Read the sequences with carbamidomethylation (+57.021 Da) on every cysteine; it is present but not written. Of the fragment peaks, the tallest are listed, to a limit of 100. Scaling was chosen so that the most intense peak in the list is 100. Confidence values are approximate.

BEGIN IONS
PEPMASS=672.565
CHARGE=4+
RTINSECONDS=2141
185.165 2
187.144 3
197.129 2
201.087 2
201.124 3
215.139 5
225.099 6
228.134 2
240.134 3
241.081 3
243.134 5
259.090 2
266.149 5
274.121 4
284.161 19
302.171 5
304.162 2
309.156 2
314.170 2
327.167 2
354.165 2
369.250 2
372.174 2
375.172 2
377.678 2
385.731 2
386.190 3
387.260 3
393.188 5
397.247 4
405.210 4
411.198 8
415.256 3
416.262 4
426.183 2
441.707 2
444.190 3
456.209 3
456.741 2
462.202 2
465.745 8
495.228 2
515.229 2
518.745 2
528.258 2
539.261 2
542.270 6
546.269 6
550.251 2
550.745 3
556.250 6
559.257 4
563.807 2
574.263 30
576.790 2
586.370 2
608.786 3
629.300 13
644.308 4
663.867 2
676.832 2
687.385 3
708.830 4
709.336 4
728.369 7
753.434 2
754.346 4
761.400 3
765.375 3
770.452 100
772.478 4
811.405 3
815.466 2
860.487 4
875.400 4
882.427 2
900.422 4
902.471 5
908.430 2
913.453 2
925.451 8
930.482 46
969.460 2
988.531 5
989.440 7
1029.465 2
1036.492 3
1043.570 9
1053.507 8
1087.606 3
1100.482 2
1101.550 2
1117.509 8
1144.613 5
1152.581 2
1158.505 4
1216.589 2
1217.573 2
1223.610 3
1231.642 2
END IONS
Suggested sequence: HSSVYPTQEELEAVQNM[+15.9949]VSHTER
Conf.: firm, 99%
Could also be: none close
Mods: oxidation on M17 | Molecular formula: C112H175N33O42S | Bond coverage: 17 of 22 | From protein: Interleukin enhancer-binding factor 3 (ILF3, Q12906) | Location: 18-40 | Species: Homo sapiens | Observed mass: 2686.231 Da | Residues whose order the peaks leave open: H1-S2, S3-V4, P6-Q8, E22-R23
Assigned peaks: 304.16 = y2 | 405.21 = y3 | 542.27 = y4 | 629.30 = y5 | 728.37 = y6 | 875.40 = y7 | 989.44 = y8 | 495.23 = y8++ | 1117.51 = y9 | 559.26 = y9++ | 1216.59 = y10 | 608.79 = y10++ | 644.31 = y11++ | 708.83 = y12++ | 765.38 = y13++ | 225.10 = b2 | 411.20 = b4 | 574.26 = b5 | 900.42 = b8 | 1029.47 = b9 | 515.23 = b9++ | 1158.51 = b10 | 811.41 = y7-CH4SO | 925.45 = y8-CH4SO | 1053.51 = y9-CH4SO | 1100.48 = y9-NH3 | 550.25 = y9-H2O++ | 550.75 = y9-NH3++ | 1152.58 = y10-CH4SO | 576.79 = y10-CH4SO++ | 1223.61 = y11-CH4SO | 676.83 = y12-CH4SO++ | 393.19 = b4-H2O | 556.25 = b5-H2O | 754.35 = b7-H2O | 377.68 = b7-H2O++ | 441.71 = b8-H2O++ | 546.27 = a5 | 309.16 = int. PTQ-H2O | 314.17 = int. LEA | 327.17 = int. PTQ | 354.17 = int. EEL-H2O | 372.17 = int. EEL | 456.21 = int. PTQE | 709.34 = y12++ iso1

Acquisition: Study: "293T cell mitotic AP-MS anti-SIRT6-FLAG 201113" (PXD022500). Species sampled: Homo sapiens. Sample conditions: strain: HEK293T; material: cells; treatment: paclitaxel (mitotic arrest); time: mitosis; medium: DMEM with 10% fetal bovine serum; extract: anti-FLAG immunoprecipitation, in-gel digest. The peptides result from digestion with trypsin. How were the spectra acquired? On Q Exactive HF, using HCD.